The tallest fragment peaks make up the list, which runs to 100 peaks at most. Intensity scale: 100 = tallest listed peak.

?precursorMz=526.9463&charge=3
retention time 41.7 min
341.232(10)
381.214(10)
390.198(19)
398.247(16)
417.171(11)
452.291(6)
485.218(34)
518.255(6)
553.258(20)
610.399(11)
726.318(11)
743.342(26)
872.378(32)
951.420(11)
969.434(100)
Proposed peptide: IGIINVPEW[Trp->Kynurenin]YDAGK
How sure: low, 40%
Neutral mass: 1577.817 Da
Matched peaks: [(390.198, "y4"), (553.258, "y5"), (743.342, "y6"), (872.378, "y7"), (969.434, "y8"), (485.218, "y8^2+"), (610.399, "b6"), (726.318, "y6-17"), (951.420, "y8-18")]

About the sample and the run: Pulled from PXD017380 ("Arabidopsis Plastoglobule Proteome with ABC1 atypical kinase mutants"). The sample was obtained from Arabidopsis thaliana. Recorded for this sample: strain: Col-0; time: 2.5 weeks growth; medium: soil, 16 hour photoperiod. The digesting enzyme was trypsin. Acquired on Q Exactive.